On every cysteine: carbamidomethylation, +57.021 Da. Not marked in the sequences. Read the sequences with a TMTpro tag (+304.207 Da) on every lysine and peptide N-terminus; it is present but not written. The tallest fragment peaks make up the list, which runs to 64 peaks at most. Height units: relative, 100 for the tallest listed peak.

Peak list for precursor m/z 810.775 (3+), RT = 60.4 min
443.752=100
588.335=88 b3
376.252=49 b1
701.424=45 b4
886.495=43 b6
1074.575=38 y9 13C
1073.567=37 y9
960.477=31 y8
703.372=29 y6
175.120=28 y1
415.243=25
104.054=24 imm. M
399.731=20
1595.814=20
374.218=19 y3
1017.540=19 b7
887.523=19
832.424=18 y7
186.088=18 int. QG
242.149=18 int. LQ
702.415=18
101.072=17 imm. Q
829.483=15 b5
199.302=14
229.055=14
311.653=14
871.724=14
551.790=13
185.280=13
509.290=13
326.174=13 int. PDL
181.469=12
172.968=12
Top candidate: APDLQGMLQVLQEVTEAQR (high, 99%)
Molecular formula: C98[13C]7H177N27[15N]2O34S
Theoretical neutral mass: 2429.2909 Da
Explained intensity: 63%
Measured neutral mass: 2429.303 Da
Residues whose order the peaks leave open: P2-D3, L8-V10, V14-E16, A17-Q18

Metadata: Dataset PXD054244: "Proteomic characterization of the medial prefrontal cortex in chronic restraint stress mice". Source organism: Mus musculus. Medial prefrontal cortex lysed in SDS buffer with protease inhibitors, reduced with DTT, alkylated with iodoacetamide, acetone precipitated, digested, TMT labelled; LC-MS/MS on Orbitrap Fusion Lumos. Conditions of this sample: material: medial prefrontal cortex. Proteolytic enzyme: trypsin. The measurements were made on Orbitrap Fusion Lumos.